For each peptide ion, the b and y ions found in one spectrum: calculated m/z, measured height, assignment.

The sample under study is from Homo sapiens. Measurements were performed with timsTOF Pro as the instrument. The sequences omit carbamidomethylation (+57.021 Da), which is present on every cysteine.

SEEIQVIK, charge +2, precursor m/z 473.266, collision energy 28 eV
260.197,43 y2+
346.124,72 b3+
359.265,87 y3+
487.324,46 y4+
587.267,31 b5+
600.408,100 y5+
686.336,41 b6+
729.451,81 y6+
858.493,57 y7+

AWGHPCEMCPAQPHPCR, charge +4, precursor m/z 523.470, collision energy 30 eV
258.124,35 b2+
432.202,47 y3+
433.208,43 y7++
452.204,35 b4+
481.735,41 y8++
549.257,42 b5+
561.750,35 y9++
569.261,95 y4+
627.270,28 y10++
666.314,100 y5+
709.287,37 b6+
794.373,28 y6+
820.333,38 y13++
838.330,37 b7+
865.410,25 y7+
962.463,39 y8+
969.371,33 b8+
1122.493,35 y9+
1253.534,25 y10+

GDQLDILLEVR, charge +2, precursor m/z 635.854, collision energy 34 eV
403.230,9 y3+
414.198,88 b4+
516.314,94 y4+
529.225,84 b5+
629.398,73 y5+
742.482,94 y6+
857.509,100 y7+
970.593,69 y8+

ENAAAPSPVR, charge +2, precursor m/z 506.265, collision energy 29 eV
315.130,100 b3+
371.240,61 y3+
386.167,18 b4+
457.204,73 b5+
554.257,55 b6+
555.325,76 y5+
626.362,70 y6+
697.399,96 y7+
738.342,38 b8+
768.436,19 y8+

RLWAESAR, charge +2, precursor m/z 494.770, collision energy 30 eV
456.272,38 b3+
527.309,100 b4+
533.268,31 y5+
656.352,72 b5+
719.347,53 y6+
743.383,69 b6+
814.421,48 b7+
832.431,43 y7+

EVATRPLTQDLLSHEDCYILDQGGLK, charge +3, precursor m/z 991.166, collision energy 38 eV
502.298,34 y5+
730.409,43 y7+
767.441,47 b7+
817.878,56 y14++
903.455,100 b16++
930.962,56 y16++
1006.557,35 y9+
1111.574,41 b10+
1166.587,38 y10+
1208.097,59 y21++
1224.658,48 b11+
1356.650,52 b24++

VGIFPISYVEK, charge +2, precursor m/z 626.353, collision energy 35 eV
270.181,38 b3+
276.155,50 y2+
375.224,49 y3+
417.250,31 b4+
538.287,37 y4+
625.319,32 y5+
627.386,32 b6+
738.403,32 y6+
835.456,100 y7+
982.524,61 y8+
1095.609,29 y9+
1152.630,39 y10+

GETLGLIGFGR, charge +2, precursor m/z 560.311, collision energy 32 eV
288.119,30 b3+
379.209,12 y3+
401.203,23 b4+
436.230,32 y4+
458.225,11 b5+
549.314,32 y5+
571.309,21 b6+
662.398,14 y6+
719.420,100 y7+
832.504,48 y8+
933.552,13 y9+

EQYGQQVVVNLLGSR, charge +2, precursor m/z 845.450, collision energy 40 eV
258.108,40 b2+
262.151,100 y2+
319.172,38 y3+
421.172,58 b3+
432.257,45 y4+
545.341,93 y5+
659.383,22 y6+
734.310,64 b6+
758.452,31 y7+
833.379,37 b7+
857.520,50 y8+
932.447,23 b8+
956.589,60 y9+
1031.516,54 b9+
1084.647,46 y10+
1371.727,22 b12+

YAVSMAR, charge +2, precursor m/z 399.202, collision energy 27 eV
377.197,45 y3+
464.229,76 y4+
563.297,89 y5+
623.286,100 b6+
634.334,89 y6+

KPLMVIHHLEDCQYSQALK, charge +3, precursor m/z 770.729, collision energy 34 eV
459.293,38 y4+
470.280,100 b4+
478.779,93 b8++
535.321,71 b9++
546.325,73 y5+
569.348,49 b5+
599.842,62 b10++
657.355,97 b11++
677.819,54 y11++
682.432,35 b6+
709.388,52 y6+
737.371,53 b12++
746.348,55 y12++
814.878,70 y13++
819.491,28 b7+
926.448,71 b15++
986.474,54 y16++
990.477,53 b16++
997.477,47 y8+
1025.995,53 b17++
1091.543,34 y18++
1112.504,37 y9+
1241.547,62 y10+
1354.631,42 y11+
1491.690,30 y12+

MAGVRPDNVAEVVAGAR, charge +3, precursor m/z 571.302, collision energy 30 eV
374.215,100 y4+
473.283,69 y5+
506.256,26 b10++
515.276,30 b5+
572.352,47 y6+
599.315,46 y12++
701.394,60 y7+
727.356,61 b7+
755.410,41 y15++
772.431,32 y8+
790.929,62 y16++
841.398,56 b8+
871.500,51 y9+
940.467,56 b9+
985.543,29 y10+
1140.547,25 b11+
1239.615,47 b12+

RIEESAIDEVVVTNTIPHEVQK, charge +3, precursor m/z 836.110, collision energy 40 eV
374.240,48 y3+
400.219,75 b7++
425.743,34 y7++
457.733,44 b8++
503.282,45 y4+
522.254,48 b9++
528.278,73 b4+
533.288,52 y9++
571.788,39 b10++
583.812,88 y10++
615.310,50 b5+
621.322,37 b11++
633.346,54 y11++
640.341,44 y5+
670.856,28 b12++
682.880,48 y12++
686.347,66 b6+
721.380,21 b13++
732.414,72 y13++
737.394,38 y6+
799.431,65 b7+
828.926,45 b15++
850.478,38 y7+
914.458,85 b8+
951.526,96 y8+
1043.500,74 b9+
1065.569,26 y9+
1067.045,44 b19++
1116.579,43 b20++
1142.569,34 b10+
1166.616,35 y10+
1241.637,39 b11+
1265.685,100 y11+
1340.706,28 b12+
1364.753,21 y12+